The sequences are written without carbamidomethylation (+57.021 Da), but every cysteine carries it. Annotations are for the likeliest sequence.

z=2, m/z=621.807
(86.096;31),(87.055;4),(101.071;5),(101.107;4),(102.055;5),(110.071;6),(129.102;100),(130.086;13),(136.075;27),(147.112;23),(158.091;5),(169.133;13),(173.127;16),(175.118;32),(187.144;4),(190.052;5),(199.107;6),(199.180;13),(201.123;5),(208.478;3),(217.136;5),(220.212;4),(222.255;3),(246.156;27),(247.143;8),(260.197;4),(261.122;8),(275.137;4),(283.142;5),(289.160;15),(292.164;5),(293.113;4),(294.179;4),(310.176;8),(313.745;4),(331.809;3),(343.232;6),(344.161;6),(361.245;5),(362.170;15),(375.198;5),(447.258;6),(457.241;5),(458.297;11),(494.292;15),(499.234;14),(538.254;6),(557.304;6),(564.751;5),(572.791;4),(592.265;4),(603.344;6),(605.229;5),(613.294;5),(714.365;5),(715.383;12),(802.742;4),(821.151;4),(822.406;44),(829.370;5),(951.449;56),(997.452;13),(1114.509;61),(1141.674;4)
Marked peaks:
y9: 1114.509
y8: 951.449
y7: 822.406
y1: 175.118
immonium L/I: 86.096
y2: 246.156
immonium Y: 136.075
b8++: 499.234
b8: 997.452
y4: 538.254
b2: 292.164
y3: 375.198
y1-NH3: 158.091
immonium E: 102.055
prec-NH3++: 613.294
a1: 101.107
b5: 592.265
int. YE: 293.113
immonium N: 87.055
b2-NH3: 275.137
What it could be:
  KYEGNLYEAR	very strong
PTMs: none
Formula: C55H83N15O18
Explained intensity: 46%
Bonds covered: 8 of 9
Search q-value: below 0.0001
Residues whose order the peaks leave open: G4-N5

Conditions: The material is from Mytilus edulis. Sample conditions: material: digestive gland mitochondria; extract: phosphoprotein enrichment; treatment: normoxic control. Proteins were cut into peptides with trypsin. Measured on Q Exactive.